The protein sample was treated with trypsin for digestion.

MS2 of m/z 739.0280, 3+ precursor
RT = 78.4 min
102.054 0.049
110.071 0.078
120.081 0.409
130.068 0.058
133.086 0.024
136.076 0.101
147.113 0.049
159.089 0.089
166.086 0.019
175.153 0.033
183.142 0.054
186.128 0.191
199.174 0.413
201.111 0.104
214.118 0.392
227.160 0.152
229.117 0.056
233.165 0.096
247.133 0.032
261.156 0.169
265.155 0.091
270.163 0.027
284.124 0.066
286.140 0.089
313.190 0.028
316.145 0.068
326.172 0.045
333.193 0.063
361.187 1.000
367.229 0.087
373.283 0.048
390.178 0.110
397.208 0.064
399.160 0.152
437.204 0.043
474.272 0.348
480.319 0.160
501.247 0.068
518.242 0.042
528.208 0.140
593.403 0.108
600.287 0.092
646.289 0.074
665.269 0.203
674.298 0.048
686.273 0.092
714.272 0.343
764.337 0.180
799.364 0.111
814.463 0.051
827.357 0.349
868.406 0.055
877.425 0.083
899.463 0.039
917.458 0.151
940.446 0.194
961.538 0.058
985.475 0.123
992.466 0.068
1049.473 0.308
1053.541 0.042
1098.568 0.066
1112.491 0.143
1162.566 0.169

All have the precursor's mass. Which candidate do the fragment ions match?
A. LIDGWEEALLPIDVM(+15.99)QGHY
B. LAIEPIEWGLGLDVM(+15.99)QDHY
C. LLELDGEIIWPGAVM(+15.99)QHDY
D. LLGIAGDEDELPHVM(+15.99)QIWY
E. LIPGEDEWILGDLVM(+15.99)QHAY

Answer: E

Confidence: high, 99%
Labelled peaks:
- y9, 1049.47
- y5, 665.27
- b8, 940.45
- y6, 764.34
- y10, 1162.57
- y9-CH4SO, 985.48
- y3, 390.18
- immonium Y, 136.08
- immonium W, 159.09
- y7, 877.43
- immonium H, 110.07
- y8, 992.47
- y10-CH4SO, 1098.57
- immonium E, 102.05
- y4, 518.24
- b9, 1053.54